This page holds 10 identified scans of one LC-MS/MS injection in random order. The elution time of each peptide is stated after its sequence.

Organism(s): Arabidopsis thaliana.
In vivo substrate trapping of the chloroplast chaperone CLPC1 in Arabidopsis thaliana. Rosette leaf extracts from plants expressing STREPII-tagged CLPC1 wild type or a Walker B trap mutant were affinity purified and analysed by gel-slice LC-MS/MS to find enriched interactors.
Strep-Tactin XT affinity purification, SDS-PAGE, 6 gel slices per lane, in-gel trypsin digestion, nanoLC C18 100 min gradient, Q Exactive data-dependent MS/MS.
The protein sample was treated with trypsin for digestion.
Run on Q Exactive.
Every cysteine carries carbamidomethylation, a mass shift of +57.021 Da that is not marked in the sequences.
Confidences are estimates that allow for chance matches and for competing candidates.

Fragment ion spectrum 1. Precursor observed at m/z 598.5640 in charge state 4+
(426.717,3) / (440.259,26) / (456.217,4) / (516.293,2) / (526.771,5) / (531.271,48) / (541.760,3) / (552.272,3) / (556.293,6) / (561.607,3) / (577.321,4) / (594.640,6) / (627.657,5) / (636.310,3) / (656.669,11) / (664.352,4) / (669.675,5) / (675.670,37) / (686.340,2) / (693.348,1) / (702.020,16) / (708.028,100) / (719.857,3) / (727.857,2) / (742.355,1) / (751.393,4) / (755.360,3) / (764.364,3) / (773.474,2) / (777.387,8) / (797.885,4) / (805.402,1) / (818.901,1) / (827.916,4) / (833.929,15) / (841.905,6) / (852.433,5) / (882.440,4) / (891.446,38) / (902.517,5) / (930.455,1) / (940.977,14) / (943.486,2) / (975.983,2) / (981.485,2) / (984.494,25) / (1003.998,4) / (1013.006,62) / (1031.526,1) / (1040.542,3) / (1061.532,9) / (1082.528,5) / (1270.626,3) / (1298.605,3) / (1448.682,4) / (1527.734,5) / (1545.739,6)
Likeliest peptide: VGLPGSVDIVRTDTETSSHPAPR
Assignment confidence: 0.99
Ion assignments:
426.717 y8++
440.259 y4
531.271 y20++++
541.760 y10++
556.293 y15+++
577.321 y5
594.640 y16+++
627.657 y17+++
656.669 y18+++
664.352 y6
675.670 y19+++
708.028 y20+++
727.857 y13++
751.393 y7
777.387 y14++
833.929 y15++
852.433 y8
882.440 y16-H2O++
891.446 y16++
940.977 y17++
975.983 y18-NH3++
981.485 y9
984.494 y18++
1003.998 y19-H2O++
1013.006 y19++
1061.532 y20++
1082.528 y10
1298.605 y12
RT: 25.6 min

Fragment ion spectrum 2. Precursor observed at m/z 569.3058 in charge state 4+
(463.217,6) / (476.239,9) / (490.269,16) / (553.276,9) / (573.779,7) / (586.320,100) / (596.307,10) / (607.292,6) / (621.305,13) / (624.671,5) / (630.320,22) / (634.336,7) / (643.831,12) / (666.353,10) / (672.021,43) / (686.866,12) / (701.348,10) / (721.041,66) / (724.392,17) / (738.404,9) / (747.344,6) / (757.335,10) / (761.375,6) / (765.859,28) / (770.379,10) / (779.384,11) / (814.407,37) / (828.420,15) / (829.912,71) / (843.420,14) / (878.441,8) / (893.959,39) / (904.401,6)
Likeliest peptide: LFNLKKEDDVRTYVNTYR
Assignment confidence: 0.99
Ion assignments:
553.276 y4
586.320 y9++
596.307 y14+++
634.336 y5-H2O
643.831 y10++
672.021 y16+++
701.348 y11++
721.041 y17+++
765.859 y12++
829.912 y13++
893.959 y14++
RT: 28.2 min

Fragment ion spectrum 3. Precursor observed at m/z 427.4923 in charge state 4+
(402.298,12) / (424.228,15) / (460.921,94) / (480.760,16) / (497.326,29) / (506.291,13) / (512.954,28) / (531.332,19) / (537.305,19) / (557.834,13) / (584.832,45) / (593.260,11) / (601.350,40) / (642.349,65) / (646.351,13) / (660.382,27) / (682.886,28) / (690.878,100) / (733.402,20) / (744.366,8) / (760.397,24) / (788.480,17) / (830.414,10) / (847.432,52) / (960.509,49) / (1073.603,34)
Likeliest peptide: VAATYKILSNDEVKR
Assignment confidence: 0.99
Ion assignments:
480.760 y8++
512.954 y13+++
531.332 y4
537.305 y9++
601.350 y10++
646.351 y5
682.886 y11++
733.402 y12++
760.397 y6
830.414 y7-NH3
847.432 y7
960.509 y8
1073.603 y9
RT: 20.9 min

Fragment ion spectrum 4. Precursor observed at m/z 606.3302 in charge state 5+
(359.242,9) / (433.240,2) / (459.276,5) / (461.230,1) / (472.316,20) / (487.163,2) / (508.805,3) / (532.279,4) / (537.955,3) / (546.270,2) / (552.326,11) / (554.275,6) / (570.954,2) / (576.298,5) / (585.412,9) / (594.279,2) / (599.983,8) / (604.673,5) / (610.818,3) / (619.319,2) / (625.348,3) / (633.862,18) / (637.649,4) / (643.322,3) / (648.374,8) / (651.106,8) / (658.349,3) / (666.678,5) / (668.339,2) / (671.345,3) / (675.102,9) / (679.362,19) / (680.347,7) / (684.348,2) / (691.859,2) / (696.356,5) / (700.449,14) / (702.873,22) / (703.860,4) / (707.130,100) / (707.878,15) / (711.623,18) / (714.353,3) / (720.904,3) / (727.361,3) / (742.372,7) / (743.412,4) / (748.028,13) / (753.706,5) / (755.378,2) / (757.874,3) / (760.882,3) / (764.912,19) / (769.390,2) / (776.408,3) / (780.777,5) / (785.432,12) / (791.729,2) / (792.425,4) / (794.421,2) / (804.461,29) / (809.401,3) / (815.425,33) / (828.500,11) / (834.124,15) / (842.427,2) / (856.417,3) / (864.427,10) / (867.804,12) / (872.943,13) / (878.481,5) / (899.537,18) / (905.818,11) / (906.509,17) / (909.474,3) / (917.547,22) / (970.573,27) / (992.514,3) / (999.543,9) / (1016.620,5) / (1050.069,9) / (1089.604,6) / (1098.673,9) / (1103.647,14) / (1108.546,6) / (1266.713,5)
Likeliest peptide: ALQNTCLKTWGGKEENVKAAQDILLAR
Assignment confidence: 0.99
Ion assignments:
359.242 y3
585.412 y5
604.673 y17+++
700.449 y6
780.777 y21+++
785.432 y14++
828.500 y7
834.124 y22+++
867.804 y23+++
899.537 y8
905.818 y24+++
906.509 y17++
970.573 y9
999.543 y18++
1050.069 y19++
1098.673 y10
RT: 30.8 min

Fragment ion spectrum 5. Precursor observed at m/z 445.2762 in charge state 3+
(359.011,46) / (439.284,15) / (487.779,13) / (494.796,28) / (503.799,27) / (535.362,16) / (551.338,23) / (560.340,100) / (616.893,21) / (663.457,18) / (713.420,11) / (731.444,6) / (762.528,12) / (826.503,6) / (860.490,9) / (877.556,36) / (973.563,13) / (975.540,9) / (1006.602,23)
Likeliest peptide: TLLEDVKKIFK
Assignment confidence: 0.99
Ion assignments:
439.284 y7++
494.796 y8-H2O++
503.799 y8++
535.362 y4
551.338 y9-H2O++
560.340 y9++
616.893 y10++
663.457 y5
762.528 y6
877.556 y7
1006.602 y8
RT: 35.0 min

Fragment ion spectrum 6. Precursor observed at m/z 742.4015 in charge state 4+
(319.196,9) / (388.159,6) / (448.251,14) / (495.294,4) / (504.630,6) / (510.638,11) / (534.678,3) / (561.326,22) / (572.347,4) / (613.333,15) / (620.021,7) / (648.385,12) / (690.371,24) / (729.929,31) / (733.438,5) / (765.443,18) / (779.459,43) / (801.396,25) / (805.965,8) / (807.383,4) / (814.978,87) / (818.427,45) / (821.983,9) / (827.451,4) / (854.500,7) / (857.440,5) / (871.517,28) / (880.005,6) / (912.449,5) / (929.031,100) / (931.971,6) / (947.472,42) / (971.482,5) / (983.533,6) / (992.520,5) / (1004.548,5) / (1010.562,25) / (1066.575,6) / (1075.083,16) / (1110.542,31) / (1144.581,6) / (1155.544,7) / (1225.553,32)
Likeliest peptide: EIVRDIKEKLAYVALDYEQELETAK
Assignment confidence: 0.99
Ion assignments:
319.196 y3
561.326 y5
613.333 b5
648.385 b11++
690.371 y6
729.929 b12++
779.459 b13++
801.396 y7-NH3
805.965 b14-H2O++
814.978 b14++
818.427 y7
854.500 b7
871.517 b15++
929.031 b16++
947.472 y8
992.520 y17++
1010.562 b17++
1066.575 b18-NH3++
1075.083 b18++
1110.542 y9
1225.553 y10
RT: 44.9 min

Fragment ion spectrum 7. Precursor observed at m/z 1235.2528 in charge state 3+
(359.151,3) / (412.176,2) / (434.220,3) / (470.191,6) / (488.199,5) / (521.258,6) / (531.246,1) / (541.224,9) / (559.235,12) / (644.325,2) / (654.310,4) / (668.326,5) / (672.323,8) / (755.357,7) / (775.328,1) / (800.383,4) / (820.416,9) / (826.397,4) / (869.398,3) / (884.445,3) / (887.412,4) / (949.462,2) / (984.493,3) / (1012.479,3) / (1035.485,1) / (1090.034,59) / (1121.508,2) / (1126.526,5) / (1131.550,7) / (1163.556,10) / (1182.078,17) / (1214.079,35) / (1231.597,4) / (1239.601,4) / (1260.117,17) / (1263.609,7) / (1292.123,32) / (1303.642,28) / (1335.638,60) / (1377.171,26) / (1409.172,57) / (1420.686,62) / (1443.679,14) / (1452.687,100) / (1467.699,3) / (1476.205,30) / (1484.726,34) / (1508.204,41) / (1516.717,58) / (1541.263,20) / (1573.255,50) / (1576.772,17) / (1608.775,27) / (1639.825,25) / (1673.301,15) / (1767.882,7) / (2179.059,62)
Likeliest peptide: SAAEEALQSFSGVTM(ox)PNAEQPFRLNWASFSTGEK
Assignment confidence: 0.99
Ion assignments:
470.191 b5-H2O
488.199 b5
521.258 y5
541.224 b6-H2O
559.235 b6
644.325 a7
654.310 b7-H2O
668.326 y6
672.323 b7
755.357 y7
800.383 b8
820.416 y14++
826.397 y8
869.398 b9-H2O
884.445 y15++
887.412 b9
984.493 y17++
1012.479 y9
1090.034 y19++
1121.508 b11
1126.526 y10
1131.550 y20-CH4SO++
1163.556 y20++
1182.078 y21-CH4SO++
1214.079 y21++
1239.601 y11
1260.117 y23-CH4SO++
1263.609 y22++
1292.123 y23++
1303.642 y24-CH4SO++
1335.638 y24++
1377.171 y25-CH4SO++
1409.172 y25++
1420.686 y26-CH4SO++
1443.679 y26-H2O++
1452.687 y26++
1484.726 y27-CH4SO++
1508.204 y27-NH3++
1516.717 y27++
1541.263 y28-CH4SO++
1573.255 y28++
1576.772 y29-CH4SO++
1608.775 y29++
1639.825 y14
1673.301 y30++
1767.882 y15
2179.059 y19
RT: 43.7 min

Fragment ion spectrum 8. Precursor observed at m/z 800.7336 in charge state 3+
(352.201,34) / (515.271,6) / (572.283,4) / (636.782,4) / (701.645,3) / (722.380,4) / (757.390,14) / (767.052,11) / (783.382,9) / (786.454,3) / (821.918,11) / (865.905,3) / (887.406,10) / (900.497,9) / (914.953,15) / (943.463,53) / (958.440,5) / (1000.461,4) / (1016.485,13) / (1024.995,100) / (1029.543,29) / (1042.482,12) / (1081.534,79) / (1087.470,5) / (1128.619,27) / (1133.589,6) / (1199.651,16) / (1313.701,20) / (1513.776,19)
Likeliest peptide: THLYGWEAENAVENARNQVAK
Assignment confidence: 0.99
Ion assignments:
352.201 b3
572.283 b5
636.782 b11++
757.390 y14++
767.052 y20+++
786.454 y7
821.918 y15++
887.406 b7
900.497 y8
914.953 y16++
943.463 y17++
958.440 b8
1016.485 y18-NH3++
1024.995 y18++
1029.543 y9
1042.482 b18++
1081.534 y19++
1128.619 y10
1199.651 y11
1313.701 y12
1513.776 y14
RT: 29.1 min

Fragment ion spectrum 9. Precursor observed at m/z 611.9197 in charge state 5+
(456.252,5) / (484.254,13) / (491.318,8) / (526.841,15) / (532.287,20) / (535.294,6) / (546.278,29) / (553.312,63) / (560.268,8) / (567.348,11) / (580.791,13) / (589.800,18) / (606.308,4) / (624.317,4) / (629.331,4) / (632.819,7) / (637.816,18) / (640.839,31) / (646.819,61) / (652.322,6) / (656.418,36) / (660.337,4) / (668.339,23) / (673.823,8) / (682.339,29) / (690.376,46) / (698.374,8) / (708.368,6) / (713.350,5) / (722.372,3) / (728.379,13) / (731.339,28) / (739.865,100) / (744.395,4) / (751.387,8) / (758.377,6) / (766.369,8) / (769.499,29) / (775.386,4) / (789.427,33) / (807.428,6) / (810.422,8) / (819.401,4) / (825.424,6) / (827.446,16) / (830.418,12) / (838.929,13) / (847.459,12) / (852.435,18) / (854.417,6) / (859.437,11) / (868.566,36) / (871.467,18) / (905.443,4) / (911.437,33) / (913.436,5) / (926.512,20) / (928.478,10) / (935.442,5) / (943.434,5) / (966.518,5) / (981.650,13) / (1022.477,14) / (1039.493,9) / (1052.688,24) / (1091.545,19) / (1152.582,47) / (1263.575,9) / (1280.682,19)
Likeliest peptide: SKQEREIGYSNADVVVKLQGWDPTHAK
Assignment confidence: 0.99
Ion assignments:
456.252 y4
535.294 y5-H2O
546.278 b9++
553.312 y5
580.791 b10-H2O++
589.800 b10++
629.331 b5
637.816 b11-H2O++
640.839 y11++
646.819 b11++
668.339 y6
673.823 b12-NH3++
682.339 b12++
690.376 y12++
731.339 b13-NH3++
758.377 b6
830.418 b15-NH3++
838.929 b15++
854.417 y7
871.467 b7
911.437 y8
928.478 b8
1022.477 y9-NH3
1039.493 y9
1091.545 b9
1152.582 y10
1280.682 y11
Apparently also in the isolation window: AVALVLPNLKGK, charge 2, m/z 611.90; its peaks: y7 769.499, y8 868.566, y9 981.650, y10 1052.688
RT: 28.3 min

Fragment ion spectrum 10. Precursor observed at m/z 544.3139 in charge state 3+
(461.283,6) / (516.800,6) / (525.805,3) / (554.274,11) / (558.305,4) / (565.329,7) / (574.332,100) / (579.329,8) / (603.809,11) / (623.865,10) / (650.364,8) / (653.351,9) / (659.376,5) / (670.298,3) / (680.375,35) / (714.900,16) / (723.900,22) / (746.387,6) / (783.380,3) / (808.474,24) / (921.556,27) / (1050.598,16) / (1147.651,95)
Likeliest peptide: AIEAVPELKTYLGAR
Assignment confidence: 0.99
Ion assignments:
461.283 y8++
516.800 y9-H2O++
525.805 y9++
565.329 y10-H2O++
574.332 y10++
579.329 y5
623.865 y11++
659.376 y12++
680.375 y6
714.900 y13-H2O++
723.900 y13++
808.474 y7
921.556 y8
1050.598 y9
1147.651 y10
RT: 31.9 min